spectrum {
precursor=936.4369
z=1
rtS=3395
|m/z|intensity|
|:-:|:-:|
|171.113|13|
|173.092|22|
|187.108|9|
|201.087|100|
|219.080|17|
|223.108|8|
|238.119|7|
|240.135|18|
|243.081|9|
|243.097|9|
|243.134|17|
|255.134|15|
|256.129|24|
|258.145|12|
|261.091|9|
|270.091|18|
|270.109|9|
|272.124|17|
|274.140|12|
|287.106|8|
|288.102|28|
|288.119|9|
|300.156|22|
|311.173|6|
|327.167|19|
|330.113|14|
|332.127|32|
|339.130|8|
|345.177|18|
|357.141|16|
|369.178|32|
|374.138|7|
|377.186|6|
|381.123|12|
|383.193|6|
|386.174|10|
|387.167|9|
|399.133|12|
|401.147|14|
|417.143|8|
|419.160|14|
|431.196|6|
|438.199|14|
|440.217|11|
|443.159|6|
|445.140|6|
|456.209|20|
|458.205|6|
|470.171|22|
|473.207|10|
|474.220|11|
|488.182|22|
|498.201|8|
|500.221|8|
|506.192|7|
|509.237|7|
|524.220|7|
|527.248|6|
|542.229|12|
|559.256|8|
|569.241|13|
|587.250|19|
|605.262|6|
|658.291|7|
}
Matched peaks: 201.087 b2 +AE | 332.127 b3 +M | 419.160 b4 +S | 506.192 b5 +S | 605.262 b6 +V | 243.134 y2-H2O | 401.147 b4-H2O | 488.182 b5-H2O | 587.250 b6-H2O | 658.291 b7-H2O | 173.092 a2 | 240.135 SVA-H2O internal | 256.129 SSV-H2O internal | 258.145 SVA internal | 274.140 SSV internal | 300.156 VAE internal | 345.177 SSVA internal
Best match: AEMSSVAEI - firm, 99%
Mods: none
Formula: C38H65N9O16S
Theoretical neutral mass: 935.4270 Da
Error: +2.8 ppm
Backbone bonds with an ion: 5 of 8
Protein match: Pericentrin (PCNT, O95613)
Neutral mass: 935.430 Da
Order not shown by the fragments: A1-E2, A7-I9

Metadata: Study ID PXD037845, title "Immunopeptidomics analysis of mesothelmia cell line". Material from Homo sapiens was analysed. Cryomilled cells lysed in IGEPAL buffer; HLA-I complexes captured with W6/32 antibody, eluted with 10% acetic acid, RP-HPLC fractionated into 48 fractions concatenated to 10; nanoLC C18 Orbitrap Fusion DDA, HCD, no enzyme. Enzyme: none (no digestion step). Mass spectrometer used: Orbitrap Fusion.